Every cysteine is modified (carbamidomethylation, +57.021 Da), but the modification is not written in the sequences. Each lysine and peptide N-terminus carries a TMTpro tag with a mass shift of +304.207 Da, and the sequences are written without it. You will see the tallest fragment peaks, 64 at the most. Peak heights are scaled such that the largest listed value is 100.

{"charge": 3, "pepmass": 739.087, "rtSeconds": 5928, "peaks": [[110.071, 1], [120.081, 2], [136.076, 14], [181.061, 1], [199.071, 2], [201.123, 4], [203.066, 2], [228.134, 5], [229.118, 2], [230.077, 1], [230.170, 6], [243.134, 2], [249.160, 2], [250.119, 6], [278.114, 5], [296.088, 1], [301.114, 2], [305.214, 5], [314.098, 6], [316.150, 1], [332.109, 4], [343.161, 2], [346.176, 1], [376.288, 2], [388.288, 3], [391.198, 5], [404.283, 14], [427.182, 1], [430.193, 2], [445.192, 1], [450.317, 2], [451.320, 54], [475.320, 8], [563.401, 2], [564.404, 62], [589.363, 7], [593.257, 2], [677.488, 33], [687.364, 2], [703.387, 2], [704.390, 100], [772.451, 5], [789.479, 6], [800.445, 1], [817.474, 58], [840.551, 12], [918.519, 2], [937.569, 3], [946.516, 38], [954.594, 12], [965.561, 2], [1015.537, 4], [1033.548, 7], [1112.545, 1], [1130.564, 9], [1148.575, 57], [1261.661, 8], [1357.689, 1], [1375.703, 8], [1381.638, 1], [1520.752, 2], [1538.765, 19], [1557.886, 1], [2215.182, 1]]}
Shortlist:
  VANDIESDINYLLK (confidence 99%)
Elemental formula: C87[13C]14H165N19[15N]4O31
Calculated monoisotopic mass: 2214.2393 Da
Share of listed intensity explained: 94%
Bonds covered: 13 of 13
Species: Rattus norvegicus
Neutral mass: 2214.239 Da
What each peak is: immonium Y (136.076) | internal-DI-CO (201.123) | internal-SD (203.066) | internal-IN (228.134) | internal-DI (229.118) | internal-ND (230.077) | internal-IE (243.134) | internal-NY-CO (250.119) | internal-NY (278.114) | internal-AND (301.114) | cleaved tag (305.214) | internal-ESD-H2O (314.098) | internal-SDI (316.150) | internal-ESD (332.109) | internal-NDI (343.161) | a1 (376.288) | internal-INY (391.198) | b1 (404.283) | internal-SDIN (430.193) | internal-DIES (445.192) | y1 (451.320) | b2 (475.320) | y2 (564.404) | b3 (589.363) | y3 (677.488) | b4-NH3 (687.364) | b4 (704.390) | a5 (789.479) | b5-NH3 (800.445) | b5 (817.474) | y4 (840.551) | a6 (918.519) | y5-NH3 (937.569) | b6 (946.516) | y5 (954.594) | b7-H2O (1015.537) | b7 (1033.548) | b8-H2O (1130.564) | b8 (1148.575) | b9 (1261.661) | b10-H2O (1357.689) | b10 (1375.703) | b11-H2O (1520.752) | b11 (1538.765)

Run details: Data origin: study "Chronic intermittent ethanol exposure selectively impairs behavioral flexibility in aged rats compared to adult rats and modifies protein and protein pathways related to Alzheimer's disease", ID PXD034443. The biological material was derived from Rattus norvegicus. The sample: material: hippocampus; time: young adult (8 weeks old at start); tmt mix: ethanol gavage and water gavage rats; fraction: 24. The protease used was trypsin. The measurements were made on Q Exactive HF.